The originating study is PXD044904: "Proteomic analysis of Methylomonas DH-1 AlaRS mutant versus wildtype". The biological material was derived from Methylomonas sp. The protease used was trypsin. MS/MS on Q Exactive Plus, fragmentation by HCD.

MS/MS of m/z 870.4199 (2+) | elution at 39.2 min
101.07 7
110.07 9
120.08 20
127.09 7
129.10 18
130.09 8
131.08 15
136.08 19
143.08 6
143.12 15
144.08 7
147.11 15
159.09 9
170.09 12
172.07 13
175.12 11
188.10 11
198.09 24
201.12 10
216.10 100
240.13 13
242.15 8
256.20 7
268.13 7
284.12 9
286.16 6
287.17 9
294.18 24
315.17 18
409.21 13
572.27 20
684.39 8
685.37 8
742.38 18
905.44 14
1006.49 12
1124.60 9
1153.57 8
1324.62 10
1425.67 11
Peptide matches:
1. (+57.02)-TGVTGNFTYGLYDFK	0.70
Measured neutral mass: 1738.825 Da
Peak annotations: 147.11 is y1, 294.18 is y2, 409.21 is y3, 572.27 is y4, 742.38 is y6, 905.44 is y7, 1006.49 is y8, 1153.57 is y9, 1324.62 is y11, 1425.67 is y12, 216.10 is b2, 315.17 is b3, 129.10 is y1-H2O, 130.09 is y1-NH3, 198.09 is b2-H2O, 131.08 is a1, 188.10 is a2, 287.17 is a3, 144.08 is GN-CO internal, 172.07 is GN internal, 201.12 is VT internal, 120.08 is F immonium, 136.08 is Y immonium